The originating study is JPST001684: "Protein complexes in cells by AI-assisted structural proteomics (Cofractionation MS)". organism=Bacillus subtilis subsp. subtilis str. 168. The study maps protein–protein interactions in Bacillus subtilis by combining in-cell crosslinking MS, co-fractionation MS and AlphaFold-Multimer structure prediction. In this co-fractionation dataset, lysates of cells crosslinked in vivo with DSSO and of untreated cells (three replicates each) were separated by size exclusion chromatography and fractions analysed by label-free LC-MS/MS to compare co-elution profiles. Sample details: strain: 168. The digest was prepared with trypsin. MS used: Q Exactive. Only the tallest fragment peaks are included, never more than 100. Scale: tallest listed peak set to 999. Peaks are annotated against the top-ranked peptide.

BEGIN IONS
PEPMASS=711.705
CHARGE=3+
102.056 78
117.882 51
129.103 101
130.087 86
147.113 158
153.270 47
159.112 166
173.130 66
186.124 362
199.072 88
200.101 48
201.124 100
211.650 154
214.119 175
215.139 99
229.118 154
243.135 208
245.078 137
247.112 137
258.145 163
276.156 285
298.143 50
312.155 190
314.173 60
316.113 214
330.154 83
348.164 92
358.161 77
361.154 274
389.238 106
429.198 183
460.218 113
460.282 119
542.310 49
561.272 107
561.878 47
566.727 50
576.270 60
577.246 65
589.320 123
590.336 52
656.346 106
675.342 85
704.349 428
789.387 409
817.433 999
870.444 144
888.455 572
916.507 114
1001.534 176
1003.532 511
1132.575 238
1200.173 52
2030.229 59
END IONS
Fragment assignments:
- y1, 147.113
- y2, 276.156
- y3, 389.238
- y4, 460.282
- y5, 589.320
- y6, 704.349
- y7, 817.433
- y8, 916.507
- y9, 1003.532
- y10, 1132.575
- b2, 214.119
- b3, 361.154
- b4, 460.218
- b5, 561.272
- b7, 789.387
- b8, 888.455
- b9, 1001.534
- y1-H2O, 129.103
- y1-NH3, 130.087
- y2-H2O, 258.145
- b6-H2O, 656.346
- b8-H2O, 870.444
- a2, 186.124
- int. VT-CO, 173.130
- int. VT, 201.124
- int. TL, 215.139
- int. LD, 229.118
- int. LE, 243.135
- int. DE, 245.078
- int. VM[+15.9949], 247.112
- int. EAI, 314.173
- int. DEA, 316.113
- int. IDE, 358.161
- int. IDEA, 429.198
- Imm-E, 102.056
Proposed sequence: NVM[+15.9949]VTLDVLESVIDEAIEK (firm, 99%)
PTMs: oxidation on M3 | Molecular formula: C92H157N21O34S | Calculated monoisotopic mass: 2132.0923 Da | Share of listed intensity explained: 83% | Taxon: Bacillus subtilis | Order taken from the database: N1-V2, L6-D7